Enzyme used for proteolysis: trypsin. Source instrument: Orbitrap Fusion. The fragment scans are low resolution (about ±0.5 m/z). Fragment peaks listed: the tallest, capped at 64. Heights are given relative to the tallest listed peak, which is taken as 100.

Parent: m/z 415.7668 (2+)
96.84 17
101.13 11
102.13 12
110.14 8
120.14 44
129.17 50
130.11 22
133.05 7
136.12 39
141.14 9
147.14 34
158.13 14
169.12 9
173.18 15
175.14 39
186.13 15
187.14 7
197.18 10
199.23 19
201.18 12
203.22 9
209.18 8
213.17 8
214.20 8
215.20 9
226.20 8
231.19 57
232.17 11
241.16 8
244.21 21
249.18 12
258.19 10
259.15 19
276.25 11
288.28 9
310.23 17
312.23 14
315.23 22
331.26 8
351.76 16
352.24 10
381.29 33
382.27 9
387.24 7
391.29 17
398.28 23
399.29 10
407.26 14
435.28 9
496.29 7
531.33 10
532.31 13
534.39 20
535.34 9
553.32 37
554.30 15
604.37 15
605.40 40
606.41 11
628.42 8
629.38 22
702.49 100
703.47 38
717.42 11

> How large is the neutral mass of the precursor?
First m/z − 1.00728, then × 2: 829.519 Da.

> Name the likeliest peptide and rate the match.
{"KPAVFIR": "99%"}

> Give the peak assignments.
175.14 y1, 288.28 y2, 435.28 y3, 534.39 y4, 605.40 y5, 702.49 y6, 351.76 y6++, 226.20 b2, 158.13 y1-NH3, 209.18 b2-NH3, 101.13 a1, 628.42 a6, 120.14 imm(F), 535.34 y4 13C, 606.41 y5 13C, 703.47 y6 13C